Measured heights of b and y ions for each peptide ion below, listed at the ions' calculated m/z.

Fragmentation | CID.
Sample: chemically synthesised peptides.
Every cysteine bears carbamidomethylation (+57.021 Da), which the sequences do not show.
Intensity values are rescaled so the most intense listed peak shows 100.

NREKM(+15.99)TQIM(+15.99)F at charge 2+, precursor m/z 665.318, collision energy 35
313.12 50 y_2
400.19 12 b_3
426.21 25 y_3
509.26 50 b_8++
528.29 50 b_4
582.78 75 b_9++
675.32 25 b_5
904.43 62 b_7
1017.51 100 b_8

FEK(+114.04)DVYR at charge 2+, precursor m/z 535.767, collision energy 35
175.12 7 y_1
277.12 23 b_2
338.18 27 y_2
397.71 43 y_5++
437.25 42 y_3
462.23 10 y_6++
519.26 32 b_3
552.28 51 y_4
634.28 21 b_4
733.35 10 b_5
794.42 100 y_5
896.41 10 b_6
923.46 9 y_6

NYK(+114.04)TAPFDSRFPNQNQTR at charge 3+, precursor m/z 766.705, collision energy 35
260.63 9 b_3++
278.11 2 b_2
311.15 3 b_4++
429.21 2 y_7++
468.73 9 b_7++
502.75 8 y_8++
518.27 3 y_4
520.25 22 b_3
526.25 3 b_8++
569.76 3 b_9++
580.80 4 y_9++
621.30 9 b_4
624.32 84 y_10++
646.33 2 y_5
647.81 3 b_10++
681.83 4 y_11++
692.34 15 b_5
721.35 4 b_11++
755.36 18 y_12++
789.39 3 b_6
803.89 78 y_13++
839.41 49 y_14++
857.42 7 y_7
889.93 100 y_15++
890.92 92 b_14++
936.46 2 b_7
1004.49 2 y_8
1011.00 57 y_16++
1011.97 31 b_16++
1051.48 6 b_8
1062.50 8 b_17++
1092.53 19 y_17++
1247.62 1 y_10